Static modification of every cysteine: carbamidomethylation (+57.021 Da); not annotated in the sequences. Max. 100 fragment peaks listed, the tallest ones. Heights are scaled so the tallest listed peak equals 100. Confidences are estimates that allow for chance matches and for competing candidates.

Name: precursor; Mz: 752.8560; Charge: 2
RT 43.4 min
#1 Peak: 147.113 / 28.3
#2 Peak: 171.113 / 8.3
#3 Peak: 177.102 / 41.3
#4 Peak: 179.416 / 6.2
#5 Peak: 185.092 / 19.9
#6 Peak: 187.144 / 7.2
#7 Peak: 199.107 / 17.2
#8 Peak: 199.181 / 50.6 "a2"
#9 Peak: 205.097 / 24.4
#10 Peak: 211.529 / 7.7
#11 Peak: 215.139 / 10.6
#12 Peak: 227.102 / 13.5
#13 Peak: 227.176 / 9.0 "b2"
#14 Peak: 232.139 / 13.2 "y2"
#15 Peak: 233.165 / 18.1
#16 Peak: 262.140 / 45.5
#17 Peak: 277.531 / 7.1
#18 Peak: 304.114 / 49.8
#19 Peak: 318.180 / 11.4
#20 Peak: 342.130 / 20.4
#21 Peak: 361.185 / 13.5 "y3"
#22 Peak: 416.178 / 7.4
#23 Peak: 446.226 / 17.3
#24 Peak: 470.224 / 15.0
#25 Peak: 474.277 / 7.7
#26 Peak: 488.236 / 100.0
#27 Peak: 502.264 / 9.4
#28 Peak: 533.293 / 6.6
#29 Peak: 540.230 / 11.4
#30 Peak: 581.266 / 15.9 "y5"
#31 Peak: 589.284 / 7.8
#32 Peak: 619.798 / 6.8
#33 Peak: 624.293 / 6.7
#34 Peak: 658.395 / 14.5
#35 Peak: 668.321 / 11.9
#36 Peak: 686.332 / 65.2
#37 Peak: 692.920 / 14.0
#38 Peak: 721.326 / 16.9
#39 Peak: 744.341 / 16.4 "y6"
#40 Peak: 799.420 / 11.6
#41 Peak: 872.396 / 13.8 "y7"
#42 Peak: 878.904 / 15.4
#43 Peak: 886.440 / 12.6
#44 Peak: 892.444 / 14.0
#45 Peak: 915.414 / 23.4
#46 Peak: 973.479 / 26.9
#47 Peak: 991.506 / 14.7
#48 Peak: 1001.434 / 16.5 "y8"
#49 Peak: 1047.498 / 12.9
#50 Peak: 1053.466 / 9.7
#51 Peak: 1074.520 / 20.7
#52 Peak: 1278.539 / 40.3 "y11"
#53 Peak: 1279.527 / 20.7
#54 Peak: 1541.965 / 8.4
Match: LLGGYEQYGYEGR
ID confidence: very strong
Share of listed intensity explained: 18% | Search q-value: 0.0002
Looks chimeric with: TGQEVVFVAEPDSK, charge 2, m/z 753.38; its peaks: y1 at 147.113 | b4 at 416.178 | y4 at 446.226 | y8 at 892.444 | y9 at 991.506

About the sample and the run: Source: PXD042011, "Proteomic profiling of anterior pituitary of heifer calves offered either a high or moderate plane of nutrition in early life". Species sampled: Bos taurus. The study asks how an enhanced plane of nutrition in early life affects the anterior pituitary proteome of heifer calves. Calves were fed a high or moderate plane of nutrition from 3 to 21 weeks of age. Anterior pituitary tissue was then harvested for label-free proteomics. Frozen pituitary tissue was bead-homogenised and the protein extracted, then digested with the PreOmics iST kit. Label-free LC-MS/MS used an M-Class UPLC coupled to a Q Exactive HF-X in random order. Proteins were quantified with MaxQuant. Sample details: material: anterior pituitary; time: 21 weeks of age. Enzyme used for proteolysis: trypsin. Which fragmentation method? HCD.